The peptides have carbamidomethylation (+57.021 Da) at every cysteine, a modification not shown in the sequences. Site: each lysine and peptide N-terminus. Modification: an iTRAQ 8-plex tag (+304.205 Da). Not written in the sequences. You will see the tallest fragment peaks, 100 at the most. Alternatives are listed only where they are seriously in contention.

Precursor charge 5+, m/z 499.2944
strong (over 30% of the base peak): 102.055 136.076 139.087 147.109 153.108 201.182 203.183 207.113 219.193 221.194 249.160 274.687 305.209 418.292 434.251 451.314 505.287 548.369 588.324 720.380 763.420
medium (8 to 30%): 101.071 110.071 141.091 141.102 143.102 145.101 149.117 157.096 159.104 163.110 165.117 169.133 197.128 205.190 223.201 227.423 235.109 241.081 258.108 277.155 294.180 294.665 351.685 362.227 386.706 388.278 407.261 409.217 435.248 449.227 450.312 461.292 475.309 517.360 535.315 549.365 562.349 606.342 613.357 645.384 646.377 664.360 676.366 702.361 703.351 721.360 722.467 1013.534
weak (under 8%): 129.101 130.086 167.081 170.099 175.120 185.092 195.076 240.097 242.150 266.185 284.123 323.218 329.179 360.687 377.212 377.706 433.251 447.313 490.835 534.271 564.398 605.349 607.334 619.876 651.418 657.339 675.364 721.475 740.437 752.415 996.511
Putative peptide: EATNPPVIQEEKPK
Confidence: 99%
Molecular formula: C90[13C]21H186N27[15N]3O33; Precursor error: -2.3 ppm; Share of listed intensity explained: 32%; Bond coverage: 9 of 13; Precursor neutral mass: 2491.436 Da; Stretches of unproven order: P5-V7, I8-Q9
Ion assignments: Q immonium (101.071); E immonium (102.055); y2^2+ (274.687); internal PPV (294.180); intact tag (305.209); internal PPVI (407.261); b1 (434.251); y1 (451.314); y3^2+ (490.835); b2 (505.287); y2 (548.369); b3-H2O (588.324); b3 (606.342); y5^2+ (619.876); internal PPVIQE (664.360); b4-H2O (702.361); b4-NH3 (703.351); b4 (720.380); y7^2+ (740.437); b7-NH3 (996.511)

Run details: The sample originates from Capra hircus. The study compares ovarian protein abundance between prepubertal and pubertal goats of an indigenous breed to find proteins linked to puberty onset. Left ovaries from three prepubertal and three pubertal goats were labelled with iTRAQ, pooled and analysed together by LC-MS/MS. Experimental condition: strain: Anhui white goat; material: ovary; itraq mix: prepubertal and pubertal ovaries. Proteins were digested with trypsin. The measurements were made on Q Exactive HF.